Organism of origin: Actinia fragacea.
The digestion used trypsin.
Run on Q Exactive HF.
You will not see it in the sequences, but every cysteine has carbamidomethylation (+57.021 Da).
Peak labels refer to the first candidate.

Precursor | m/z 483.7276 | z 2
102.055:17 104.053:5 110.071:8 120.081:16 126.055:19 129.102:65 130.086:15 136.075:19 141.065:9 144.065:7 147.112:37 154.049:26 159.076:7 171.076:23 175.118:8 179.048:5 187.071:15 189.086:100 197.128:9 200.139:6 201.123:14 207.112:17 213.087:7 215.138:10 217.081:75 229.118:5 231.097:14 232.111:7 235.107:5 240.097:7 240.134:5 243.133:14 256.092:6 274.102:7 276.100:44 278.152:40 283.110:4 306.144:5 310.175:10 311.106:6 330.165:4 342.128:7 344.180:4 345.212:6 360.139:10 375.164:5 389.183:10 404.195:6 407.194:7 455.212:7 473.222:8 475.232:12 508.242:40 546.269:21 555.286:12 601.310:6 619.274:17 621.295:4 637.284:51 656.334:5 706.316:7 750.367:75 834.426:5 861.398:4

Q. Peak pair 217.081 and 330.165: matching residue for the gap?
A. gap=113.084; residue=leucine or isoleucine (L/I); residue mass=113.084

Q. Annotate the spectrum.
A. imm. E (102.055) | imm. M (104.053) | y1-H2O (129.102) | y1-NH3 (130.086) | y1 (147.112) | a2 (189.086) | internal-ET-H2O (213.087) | internal-EI-CO (215.138) | b2 (217.081) | internal-ET (231.097) | internal-EI (243.133) | y2 (278.152) | b3 (330.165) | internal-ETE-H2O (342.128) | internal-IET (344.180) | internal-ETE (360.139) | y3-H2O (389.183) | y3 (407.194) | internal-EIET (473.222) | y4 (508.242) | y5-H2O (619.274) | y5 (637.284) | y6 (750.367) | y7-H2O (861.398)

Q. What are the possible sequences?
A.
* SEIETEMK 99%

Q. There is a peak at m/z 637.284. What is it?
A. The signal at m/z 637.284 corresponds to y5, namely the last 5 residues (ETEMK), charge 1+.

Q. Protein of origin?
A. Tropomyosin-1-like (LOC116306804, A0A6P8J419, Actinia tenebrosa), residues 232 to 239.

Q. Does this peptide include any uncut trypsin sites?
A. No site was missed.